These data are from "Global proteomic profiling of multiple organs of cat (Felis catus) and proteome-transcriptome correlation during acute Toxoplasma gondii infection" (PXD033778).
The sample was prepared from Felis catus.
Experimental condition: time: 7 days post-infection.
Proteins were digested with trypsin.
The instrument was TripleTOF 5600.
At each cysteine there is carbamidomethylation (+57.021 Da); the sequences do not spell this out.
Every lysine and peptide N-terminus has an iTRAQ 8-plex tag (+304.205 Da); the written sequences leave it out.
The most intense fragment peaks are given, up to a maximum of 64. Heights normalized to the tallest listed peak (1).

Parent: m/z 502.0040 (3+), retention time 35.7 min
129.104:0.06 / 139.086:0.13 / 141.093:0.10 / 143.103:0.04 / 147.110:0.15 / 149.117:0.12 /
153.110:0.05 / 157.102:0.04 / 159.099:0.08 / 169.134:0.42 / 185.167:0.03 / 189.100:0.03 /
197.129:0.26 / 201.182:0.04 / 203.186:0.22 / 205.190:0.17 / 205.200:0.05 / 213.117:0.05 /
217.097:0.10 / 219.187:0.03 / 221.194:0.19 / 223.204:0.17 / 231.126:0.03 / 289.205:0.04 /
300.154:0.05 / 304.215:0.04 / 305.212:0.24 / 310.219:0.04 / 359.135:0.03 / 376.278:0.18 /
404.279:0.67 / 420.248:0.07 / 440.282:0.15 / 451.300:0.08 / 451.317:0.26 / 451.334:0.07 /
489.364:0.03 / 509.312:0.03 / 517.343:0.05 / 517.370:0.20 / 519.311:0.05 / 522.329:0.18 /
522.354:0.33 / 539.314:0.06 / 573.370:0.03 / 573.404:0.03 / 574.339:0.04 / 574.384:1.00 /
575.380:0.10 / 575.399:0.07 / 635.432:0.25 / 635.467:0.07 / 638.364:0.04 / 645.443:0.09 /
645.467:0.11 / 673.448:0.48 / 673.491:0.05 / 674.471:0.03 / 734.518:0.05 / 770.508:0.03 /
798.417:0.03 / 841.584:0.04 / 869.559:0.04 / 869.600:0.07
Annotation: 451.317: y1 | 522.354: y2 | 635.432: y3 | 734.518: y4 | 404.279: b1 | 517.370: b2 | 574.384: b3 | 673.448: b4 | 770.508: b5 | 489.364: a2 | 169.134: internal-VP-CO | 197.129: internal-VP | 305.212: intact tag
Peptide call: VLGVPVIAK, 99%
Chemical formula: C57[13C]14H126N16[15N]2O16 | Theoretical neutral mass: 1503.0010 Da | Precursor mass error: -7.2 ppm | Explained intensity: 52% | Bonds covered: 8 of 8 | Source protein: Titin (TTN, A0ABI8A553) | Location: 26441-26449 | Measured neutral mass: 1502.990 Da | Order not fixed by the main ion series: none